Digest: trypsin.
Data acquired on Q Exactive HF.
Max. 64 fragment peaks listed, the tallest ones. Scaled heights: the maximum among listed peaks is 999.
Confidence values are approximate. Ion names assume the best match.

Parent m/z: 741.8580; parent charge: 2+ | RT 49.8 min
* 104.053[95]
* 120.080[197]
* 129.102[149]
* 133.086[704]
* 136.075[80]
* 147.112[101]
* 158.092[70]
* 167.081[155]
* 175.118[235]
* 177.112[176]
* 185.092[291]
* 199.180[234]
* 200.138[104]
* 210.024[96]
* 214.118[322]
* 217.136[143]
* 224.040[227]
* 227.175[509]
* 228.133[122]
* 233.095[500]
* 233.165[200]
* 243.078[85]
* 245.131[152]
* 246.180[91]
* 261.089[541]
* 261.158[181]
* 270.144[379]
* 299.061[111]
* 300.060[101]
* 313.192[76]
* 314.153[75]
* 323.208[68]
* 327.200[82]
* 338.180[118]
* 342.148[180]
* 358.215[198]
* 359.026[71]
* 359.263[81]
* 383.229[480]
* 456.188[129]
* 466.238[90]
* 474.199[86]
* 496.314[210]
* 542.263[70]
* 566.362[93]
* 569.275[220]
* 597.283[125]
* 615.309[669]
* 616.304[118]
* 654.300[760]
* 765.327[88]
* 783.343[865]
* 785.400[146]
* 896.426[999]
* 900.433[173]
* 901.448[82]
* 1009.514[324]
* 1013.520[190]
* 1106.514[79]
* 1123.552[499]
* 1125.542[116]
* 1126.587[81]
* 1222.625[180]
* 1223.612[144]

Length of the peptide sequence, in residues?
Its length is 12 residues.

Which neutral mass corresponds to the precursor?
The calculation (m/z − 1.00728) × 2 returns 1481.701 Da.

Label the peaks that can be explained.
mz,ion
175.118,y1 +R
338.180,y2 +Y
466.238,y3 +Q
597.283,y4 +M
654.300,y5 +G
783.343,y6 +E
896.426,y7 +L
1009.514,y8 +L
1123.552,y9 +N
1222.625,y10 +V
261.089,b2 +EM
474.199,b4 +VN
158.092,y1-NH3
765.327,y6-H2O
1106.514,y9-NH3
243.078,b2-H2O
342.148,b3-H2O
456.188,b4-H2O
569.275,b5-H2O
233.095,a2
199.180,internal LL-CO
200.138,internal NL-CO
214.118,internal VN
227.175,internal LL
228.133,internal NL
327.200,internal VNL
104.053,M immonium
136.075,Y immonium

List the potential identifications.
1) EMVNLLEGMQYR, probability 99%